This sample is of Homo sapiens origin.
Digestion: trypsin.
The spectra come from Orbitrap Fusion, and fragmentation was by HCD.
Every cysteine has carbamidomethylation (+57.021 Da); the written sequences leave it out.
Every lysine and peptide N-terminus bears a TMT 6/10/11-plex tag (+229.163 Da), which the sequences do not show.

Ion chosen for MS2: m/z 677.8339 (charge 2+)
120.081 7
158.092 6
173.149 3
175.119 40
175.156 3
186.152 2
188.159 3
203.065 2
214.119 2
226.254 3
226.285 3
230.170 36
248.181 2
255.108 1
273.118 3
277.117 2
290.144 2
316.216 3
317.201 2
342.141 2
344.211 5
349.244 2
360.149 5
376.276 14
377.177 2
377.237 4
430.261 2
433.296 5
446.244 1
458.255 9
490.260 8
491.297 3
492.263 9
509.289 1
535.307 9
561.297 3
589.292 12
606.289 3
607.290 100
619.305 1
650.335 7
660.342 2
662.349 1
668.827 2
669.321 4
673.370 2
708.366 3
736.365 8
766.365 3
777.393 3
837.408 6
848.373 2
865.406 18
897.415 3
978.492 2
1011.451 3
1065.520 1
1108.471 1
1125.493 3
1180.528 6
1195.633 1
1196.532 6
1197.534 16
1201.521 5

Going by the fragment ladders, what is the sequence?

The precursor is at m/z 677.8339, its charge is 2+, and its neutral mass is 1353.653 Da.

Here is the y series, read from the C-terminus and starting from water plus a proton (19.018):
y1 175.119: +156.101 = R
y2 290.144: +115.025 = D
y3 377.177: +87.033 = S
y4 490.260: +113.083 = L/I
y5 619.305: +129.045 = E
y6 766.365: +147.060 = F
y7 897.415: +131.050 = M
y8 1011.451: +114.036 = N
The last y ion falls 343.21 short of MH+, which corresponds to N with the terminal +229.16

The b series goes from the N-terminus, and its starting value is a proton (1.007):
b1 344.211: +343.204 = N with the terminal +229.16
b2 458.255: +114.044 = N
b3 589.292: +131.037 = M
b4 736.365: +147.073 = F
b5 865.406: +129.041 = E
b6 978.492: +113.086 = L/I
b7 1065.520: +87.028 = S
MH+ minus water minus the last b ion: 271.13 = a gap that may be D + R (this step gives no order)

Match = NNMFEISDR, mass (calc.) = 1353.655 Da. Note that the steps do not separate L from I.

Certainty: very high, 99%
Peak assignments: imm F 120.081 | y1-NH3 158.092 | y1 175.119 | cleaved tag 230.170 | y2-NH3 273.118 | y2 290.144 | a1 316.216 | b1 344.211 | y3-NH3 360.149 | y3 377.177 | a2 430.261 | b2 458.255 | y4 490.260 | a3 561.297 | b3 589.292 | y5 619.305 | precursor-H2O²⁺ 668.827 | precursor-NH3²⁺ 669.321 | a4 708.366 | b4 736.365 | y6 766.365 | a5 837.408 | b5-NH3 848.373 | b5 865.406 | y7 897.415 | b6 978.492 | y8 1011.451 | b7 1065.520